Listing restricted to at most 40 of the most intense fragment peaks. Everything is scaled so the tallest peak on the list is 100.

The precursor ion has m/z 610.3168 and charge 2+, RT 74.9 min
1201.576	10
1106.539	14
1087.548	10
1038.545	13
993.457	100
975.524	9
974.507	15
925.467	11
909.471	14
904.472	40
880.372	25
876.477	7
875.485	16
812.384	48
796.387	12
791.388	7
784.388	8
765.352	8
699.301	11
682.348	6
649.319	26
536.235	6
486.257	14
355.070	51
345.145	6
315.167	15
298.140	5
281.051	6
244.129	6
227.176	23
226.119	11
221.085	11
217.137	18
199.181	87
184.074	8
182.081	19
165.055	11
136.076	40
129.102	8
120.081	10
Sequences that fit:
1) IIIDKEYYY, probability 0.99
Explained intensity: 49% | Observed mass: 1218.619 Da
Assignments: 182.08 = y1 +Y, 345.15 = y2 +Y, 765.35 = y5 +KEY, 880.37 = y6 +D, 993.46 = y7 +I, 1106.54 = y8 +I, 227.18 = b2 +II, 875.49 = b7, 1038.55 = b8 +Y, 199.18 = a2, 244.13 = internal DK, 486.26 = internal IDKE, 536.24 = internal DKEY, 136.08 = imm(Y)

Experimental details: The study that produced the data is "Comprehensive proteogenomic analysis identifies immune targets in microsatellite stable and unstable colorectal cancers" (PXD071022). Sample origin: Homo sapiens. The sample: material: primary tumor tissue (colon); clinical group: colorectal adenocarcinoma; extract: HLA class I peptides (W6/32 immunoprecipitation). No enzymatic digestion preceded the measurement of these peptides. Mass spectrometer used: Orbitrap Ascend.